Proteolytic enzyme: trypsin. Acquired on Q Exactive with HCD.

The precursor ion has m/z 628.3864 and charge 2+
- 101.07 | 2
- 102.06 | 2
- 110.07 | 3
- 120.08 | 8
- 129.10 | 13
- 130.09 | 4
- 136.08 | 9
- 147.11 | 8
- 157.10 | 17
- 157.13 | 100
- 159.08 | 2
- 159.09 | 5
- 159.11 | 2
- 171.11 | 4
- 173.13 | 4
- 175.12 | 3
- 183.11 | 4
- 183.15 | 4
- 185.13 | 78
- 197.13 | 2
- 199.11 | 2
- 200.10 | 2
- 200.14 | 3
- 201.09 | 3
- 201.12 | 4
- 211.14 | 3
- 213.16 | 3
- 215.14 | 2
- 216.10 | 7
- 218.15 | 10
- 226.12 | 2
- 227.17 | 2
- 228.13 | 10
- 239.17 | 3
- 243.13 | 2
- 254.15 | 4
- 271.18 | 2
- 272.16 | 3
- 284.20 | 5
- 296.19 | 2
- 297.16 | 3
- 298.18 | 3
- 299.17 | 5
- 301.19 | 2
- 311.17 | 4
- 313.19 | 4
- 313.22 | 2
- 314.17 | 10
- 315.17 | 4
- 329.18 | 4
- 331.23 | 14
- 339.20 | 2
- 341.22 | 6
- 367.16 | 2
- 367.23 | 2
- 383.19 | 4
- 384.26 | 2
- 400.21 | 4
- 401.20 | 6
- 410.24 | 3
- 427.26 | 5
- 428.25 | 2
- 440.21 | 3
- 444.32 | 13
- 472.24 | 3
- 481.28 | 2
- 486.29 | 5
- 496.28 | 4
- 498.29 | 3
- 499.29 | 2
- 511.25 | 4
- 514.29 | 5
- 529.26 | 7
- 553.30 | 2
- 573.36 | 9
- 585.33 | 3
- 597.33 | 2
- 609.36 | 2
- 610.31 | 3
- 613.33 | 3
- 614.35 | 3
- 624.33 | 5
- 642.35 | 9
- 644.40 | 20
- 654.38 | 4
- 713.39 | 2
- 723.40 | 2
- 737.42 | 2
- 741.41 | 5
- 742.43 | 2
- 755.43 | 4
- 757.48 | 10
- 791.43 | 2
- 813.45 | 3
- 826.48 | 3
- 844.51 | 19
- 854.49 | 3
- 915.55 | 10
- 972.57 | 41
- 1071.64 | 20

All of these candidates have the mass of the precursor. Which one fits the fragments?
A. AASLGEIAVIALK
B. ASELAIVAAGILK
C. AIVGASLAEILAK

C: AIVGASLAEILAK.

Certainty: 99%
Fragment annotation: E immonium = 102.06; y1-H2O = 129.10; y1-NH3 = 130.09; y1 = 147.11; VG internal = 157.10; a2 = 157.13; AS internal = 159.08; b2 = 185.13; y2-H2O = 200.14; AE internal = 201.09; y2-NH3 = 201.12; IV internal = 213.16; EI-CO internal = 215.14; GAS internal = 216.10; y2 = 218.15; IL internal = 227.17; VGA internal = 228.13; EI internal = 243.13; ASL-H2O internal = 254.15; ASL internal = 272.16; b3 = 284.20; y3-H2O = 313.22; LAE internal = 314.17; VGAS internal = 315.17; GASL internal = 329.18; y3 = 331.23; b4 = 341.22; SLAE internal = 401.20; y4 = 444.32; b6-H2O = 481.28; b6 = 499.29; y5 = 573.36; y6 = 644.40; y7 = 757.48; y8 = 844.51; y9 = 915.55; y10 = 972.57; y11 = 1071.64